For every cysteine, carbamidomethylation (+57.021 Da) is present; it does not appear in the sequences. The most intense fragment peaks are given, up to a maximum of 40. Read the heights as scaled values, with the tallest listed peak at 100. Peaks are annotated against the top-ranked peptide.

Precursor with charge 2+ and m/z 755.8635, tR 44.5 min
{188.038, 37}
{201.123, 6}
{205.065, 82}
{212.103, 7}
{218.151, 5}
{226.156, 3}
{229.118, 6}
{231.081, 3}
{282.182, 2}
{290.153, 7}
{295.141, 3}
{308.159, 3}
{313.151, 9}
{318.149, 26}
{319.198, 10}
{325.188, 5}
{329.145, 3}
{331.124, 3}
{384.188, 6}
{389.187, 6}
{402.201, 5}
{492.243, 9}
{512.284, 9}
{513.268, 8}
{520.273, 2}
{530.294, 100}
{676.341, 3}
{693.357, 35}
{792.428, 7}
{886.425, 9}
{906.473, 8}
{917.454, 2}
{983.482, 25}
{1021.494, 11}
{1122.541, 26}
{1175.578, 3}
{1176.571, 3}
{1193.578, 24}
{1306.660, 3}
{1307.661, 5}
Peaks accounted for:
| m/z | ion |
|---|---|
| 530.294 | y5 |
| 205.065 | b2 |
| 693.357 | y6 |
| 318.149 | b3 |
| 1122.541 | y10 |
| 1193.578 | y11 |
| 1021.494 | y9 |
| 319.198 | y3 |
| 313.151 | internal PNT |
| 512.284 | y5-18 |
| 906.473 | y8 |
| 513.268 | y5-17 |
| 290.153 | a3 |
| 212.103 | internal PN |
| 792.428 | y7 |
| 384.188 | internal PNTA |
| 201.123 | y2-17 |
| 389.187 | b4 |
| 218.151 | y2 |
| 325.188 | b4-64 |
| 1306.660 | y12 |
| 295.141 | internal PNT-18 |
| 1176.571 | y11-18 13C |
| 331.124 | internal TDN |
| 1175.578 | y11-18 |
| 329.145 | internal DNV |
Assignment: GM(ox)IATDNVYPNTAK
How sure: 0.99
Modifications: oxidation on M2 | Error: -0.6 ppm | Bonds covered: 10 of 13 | Precursor neutral mass: 1509.712 Da

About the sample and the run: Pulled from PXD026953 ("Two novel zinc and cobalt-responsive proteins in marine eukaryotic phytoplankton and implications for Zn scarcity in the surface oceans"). The study asks how marine diatoms respond at the proteome level to scarce zinc and cobalt, and identifies two Zn/Co responsive proteins (ZCRP-A and ZCRP-B). In this dataset, Thalassiosira pseudonana cultures grown with added zinc (no cobalt) or with a range of added cobalt (no zinc) were analysed by label-free global proteomics. Conditions of this sample: organism: Thalassiosira pseudonana; strain: CCMP1335; material: whole cells; treatment: cobalt added (no zinc); time: log phase; medium: EDTA-buffered trace metal seawater medium. The digestion used trypsin. The measurements were made on Q Exactive.